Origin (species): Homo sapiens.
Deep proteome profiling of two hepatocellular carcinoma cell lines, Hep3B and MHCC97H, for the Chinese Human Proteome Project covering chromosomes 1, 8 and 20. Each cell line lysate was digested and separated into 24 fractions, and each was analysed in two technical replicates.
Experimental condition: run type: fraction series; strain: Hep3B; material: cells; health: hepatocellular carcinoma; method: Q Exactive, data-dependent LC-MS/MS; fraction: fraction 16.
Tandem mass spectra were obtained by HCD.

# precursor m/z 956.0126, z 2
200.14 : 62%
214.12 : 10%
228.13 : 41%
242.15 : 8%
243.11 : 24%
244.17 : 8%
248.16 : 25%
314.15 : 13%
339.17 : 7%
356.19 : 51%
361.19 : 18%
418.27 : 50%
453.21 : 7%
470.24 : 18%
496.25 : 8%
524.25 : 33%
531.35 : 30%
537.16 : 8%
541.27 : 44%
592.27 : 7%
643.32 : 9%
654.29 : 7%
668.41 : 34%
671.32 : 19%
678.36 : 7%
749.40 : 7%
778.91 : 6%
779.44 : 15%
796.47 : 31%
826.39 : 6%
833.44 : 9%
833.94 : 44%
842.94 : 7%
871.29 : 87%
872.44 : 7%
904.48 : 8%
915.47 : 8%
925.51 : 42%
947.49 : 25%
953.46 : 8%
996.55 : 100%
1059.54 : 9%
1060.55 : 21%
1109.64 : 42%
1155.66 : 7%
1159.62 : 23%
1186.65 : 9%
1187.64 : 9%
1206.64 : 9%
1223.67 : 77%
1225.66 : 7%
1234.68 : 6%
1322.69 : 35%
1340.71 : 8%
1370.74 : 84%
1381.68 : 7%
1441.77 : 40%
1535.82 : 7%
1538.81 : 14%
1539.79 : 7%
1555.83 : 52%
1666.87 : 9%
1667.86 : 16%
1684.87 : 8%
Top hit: NLQNAFNLAEQHLGLTK 90%
Chemical formula: C84H135N25O26 | Calculated mass: 1910.0010 Da | Error: +5.0 ppm | Bonds covered: 13 of 16 | Organism: Homo sapiens | Precursor neutral mass: 1910.011 Da | Stretches of unproven order: N1-L2, G14-L15, T16-K17
Annotated peaks:
248.16: y2
418.27: y4
531.35: y5
668.41: y6
796.47: y7
925.51: y8
996.55: y9
1109.64: y10
1223.67: y11
1370.74: y12
1441.77: y13
1555.83: y14
228.13: b2
356.19: b3
470.24: b4
541.27: b5
915.47: b8
779.44: y7-NH3
1206.64: y11-NH3
1538.81: y14-NH3
1666.87: y15-NH3
833.44: y15-H2O++
833.94: y15-NH3++
339.17: b3-NH3
453.21: b4-NH3
524.25: b5-NH3
671.32: b6-NH3
200.14: a2
947.49: precursor-NH3++
242.15: int. LQ
243.11: int. QN
314.15: int. QNA
1667.86: y15-NH3 iso1